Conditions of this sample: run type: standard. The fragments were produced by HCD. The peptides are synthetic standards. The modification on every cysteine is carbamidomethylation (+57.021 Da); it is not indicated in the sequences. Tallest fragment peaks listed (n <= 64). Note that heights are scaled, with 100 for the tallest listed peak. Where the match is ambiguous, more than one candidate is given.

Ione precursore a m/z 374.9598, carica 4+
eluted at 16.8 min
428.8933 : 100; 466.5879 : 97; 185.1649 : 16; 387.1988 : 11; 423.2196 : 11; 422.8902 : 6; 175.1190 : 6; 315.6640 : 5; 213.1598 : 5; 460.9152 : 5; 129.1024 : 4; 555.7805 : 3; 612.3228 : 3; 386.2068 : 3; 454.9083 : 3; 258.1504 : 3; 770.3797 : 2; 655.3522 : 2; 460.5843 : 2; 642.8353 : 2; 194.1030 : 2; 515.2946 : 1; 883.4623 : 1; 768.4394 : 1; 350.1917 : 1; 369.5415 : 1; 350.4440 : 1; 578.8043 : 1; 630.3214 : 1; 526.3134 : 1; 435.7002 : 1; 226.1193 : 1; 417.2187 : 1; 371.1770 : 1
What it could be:
#1 VLQRLQEDKPDR, 0.99
Mods: none | Elemental formula: C63H109N21O21 | Precursor mass error: -0.4 ppm | Observed mass: 1495.810 Da | Order taken from the database: R4-E7, P10-D11
Annotated peaks:
428.8933 : 100 (y10 3+); 466.5879 : 97 (y11 3+); 185.1649 : 16 (a2); 387.1988 : 11 (y3); 423.2196 : 11 (unassigned); 422.8902 : 6 (unassigned); 175.1190 : 6 (y1); 315.6640 : 5 (y5 2+); 213.1598 : 5 (b2); 460.9152 : 5 (unassigned); 129.1024 : 4 (unassigned); 555.7805 : 3 (unassigned); 612.3228 : 3 (unassigned); 386.2068 : 3 (y9 3+); 454.9083 : 3 (unassigned); 258.1504 : 3 (y4 2+); 770.3797 : 2 (unassigned); 655.3522 : 2 (unassigned); 460.5843 : 2 (unassigned); 642.8353 : 2 (y10 2+); 194.1030 : 2 (y3 2+); 515.2946 : 1 (y4); 883.4623 : 1 (unassigned); 768.4394 : 1 (unassigned); 350.1917 : 1 (y11 4+); 369.5415 : 1 (unassigned); 350.4440 : 1 (y11 4+ M+1); 578.8043 : 1 (y9 2+); 630.3214 : 1 (y5); 526.3134 : 1 (internal-QRLQ); 435.7002 : 1 (y7-NH3 2+); 226.1193 : 1 (unassigned); 417.2187 : 1 (unassigned); 371.1770 : 1 (y6-H2O 2+)